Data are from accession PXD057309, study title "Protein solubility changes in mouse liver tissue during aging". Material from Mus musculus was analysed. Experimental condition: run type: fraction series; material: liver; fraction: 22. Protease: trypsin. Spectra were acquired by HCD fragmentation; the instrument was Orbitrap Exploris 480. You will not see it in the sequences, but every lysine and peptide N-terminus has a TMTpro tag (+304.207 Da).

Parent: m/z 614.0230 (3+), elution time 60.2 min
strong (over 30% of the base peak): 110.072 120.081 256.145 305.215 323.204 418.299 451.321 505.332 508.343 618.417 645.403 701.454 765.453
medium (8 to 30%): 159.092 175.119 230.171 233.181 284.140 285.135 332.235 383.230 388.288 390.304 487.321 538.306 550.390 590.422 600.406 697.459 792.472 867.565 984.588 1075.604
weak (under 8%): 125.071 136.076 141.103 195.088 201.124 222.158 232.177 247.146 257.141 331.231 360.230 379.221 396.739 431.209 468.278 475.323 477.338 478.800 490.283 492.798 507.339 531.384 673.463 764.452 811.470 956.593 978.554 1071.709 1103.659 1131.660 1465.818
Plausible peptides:
1) LSLM(+15.99)PWFHGK | almost certain
Mods: oxidation on M4
Precursor error: +5.9 ppm
Matched intensity: 79%
Bond coverage: 9 of 9
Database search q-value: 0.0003
Observed mass: 1839.047 Da
Order not shown by the fragments: none
Fragment assignments: 451.32 y1, 508.34 y2, 645.40 y3, 323.20 y3(2+), 792.47 y4, 396.74 y4(2+), 978.55 y5, 1075.60 y6, 538.31 y6(2+), 418.30 b1, 505.33 b2, 618.42 b3, 765.45 b4, 487.32 b2-18, 600.41 b3-18, 701.45 b4-64, 984.59 b6-64, 1131.66 b7-64, 390.30 a1, 477.34 a2, 590.42 a3, 195.09 int HG, 201.12 int SL, 256.15 int PW-28, 257.14 int FH-28, 284.14 int PW, 285.14 int FH, 431.21 int PWF, 110.07 immonium H, 120.08 immonium F, 159.09 immonium W, 305.22 cleaved tag